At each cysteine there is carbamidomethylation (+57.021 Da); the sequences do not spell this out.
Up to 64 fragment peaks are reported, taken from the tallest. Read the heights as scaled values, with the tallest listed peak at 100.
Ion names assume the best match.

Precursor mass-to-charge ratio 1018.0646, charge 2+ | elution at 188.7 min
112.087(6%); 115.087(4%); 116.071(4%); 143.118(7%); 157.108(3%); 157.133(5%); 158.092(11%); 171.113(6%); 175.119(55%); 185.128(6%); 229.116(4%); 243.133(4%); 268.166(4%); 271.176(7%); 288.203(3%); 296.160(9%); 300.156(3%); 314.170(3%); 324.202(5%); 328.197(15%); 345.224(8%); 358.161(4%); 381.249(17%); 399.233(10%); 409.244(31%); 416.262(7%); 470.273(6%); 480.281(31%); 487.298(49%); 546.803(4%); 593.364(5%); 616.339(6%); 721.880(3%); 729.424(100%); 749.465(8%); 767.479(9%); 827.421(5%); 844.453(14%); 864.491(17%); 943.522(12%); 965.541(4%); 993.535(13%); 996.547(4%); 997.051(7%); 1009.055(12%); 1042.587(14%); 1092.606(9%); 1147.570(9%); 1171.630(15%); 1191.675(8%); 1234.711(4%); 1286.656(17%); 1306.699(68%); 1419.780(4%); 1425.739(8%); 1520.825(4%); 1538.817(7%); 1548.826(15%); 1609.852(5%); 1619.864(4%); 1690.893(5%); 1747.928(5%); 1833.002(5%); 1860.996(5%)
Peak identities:
m/z 112.087: Imm-R-NH3
m/z 143.118: int(GI-CO)
m/z 157.108: y1-H2O+
m/z 157.133: int(LA-CO)
m/z 158.092: y1-NH3+
m/z 171.113: int(GI)
m/z 175.119: y1+
m/z 185.128: int(LA)
m/z 229.116: int(EV)
m/z 243.133: int(LE)
m/z 268.166: a3+
m/z 271.176: y2-NH3+
m/z 288.203: y2+
m/z 296.160: b3+
m/z 314.170: int(VVD)
m/z 328.197: y3-NH3+
m/z 345.224: y3+
m/z 358.161: int(DLE)
m/z 381.249: a4+
m/z 399.233: y4-NH3+
m/z 409.244: b4+
m/z 416.262: y4+
m/z 470.273: y5-NH3+
m/z 480.281: b5+
m/z 487.298: y5+
m/z 546.803: b10++
m/z 593.364: b6+
m/z 616.339: y6+
m/z 721.880: y13++
m/z 729.424: y7+
m/z 749.465: b7+
m/z 827.421: y8-NH3+
m/z 844.453: y8+
m/z 864.491: b8+
m/z 943.522: y9+
m/z 965.541: a9+
m/z 993.535: b9+
m/z 1009.055: precursor-H2O++
m/z 1042.587: y10+
m/z 1092.606: b10+
m/z 1171.630: y11+
m/z 1191.675: b11+
m/z 1286.656: y12+
m/z 1306.699: b12+
m/z 1419.780: b13+
m/z 1425.739: y13-NH3+
m/z 1520.825: a14+
m/z 1538.817: y14-NH3+
m/z 1548.826: b14+
m/z 1609.852: y15-NH3+
m/z 1619.864: b15+
m/z 1690.893: b16+
m/z 1747.928: b17+
m/z 1833.002: a18+
m/z 1860.996: b18+
Proposed peptide: (pyro)-QLALALRDEVVDLEAAGIR
Certainty: 99%
Modifications: cyclisation to pyroglutamate on the N-terminus
Molecular formula: C89H151N25O29
Monoisotopic mass: 2034.1110 Da
Precursor mass error: +1.8 ppm
Intensity explained: 93%
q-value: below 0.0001
Source protein: 5-methyltetrahydropteroyltriglutamate--homocysteine methyltransferase (metE, Q7WKM7)
Position in protein: 587-605

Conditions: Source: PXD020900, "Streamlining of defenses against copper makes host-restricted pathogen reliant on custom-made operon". The sample was prepared from Bordetella bronchiseptica. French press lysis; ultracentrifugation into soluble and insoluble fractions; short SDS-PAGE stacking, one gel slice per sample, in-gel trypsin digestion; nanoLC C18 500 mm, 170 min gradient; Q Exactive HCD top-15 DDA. Recorded for this sample: material: cells; medium: Stainer-Scholte medium. The protein sample was treated with trypsin for digestion. Spectra were acquired on Q Exactive.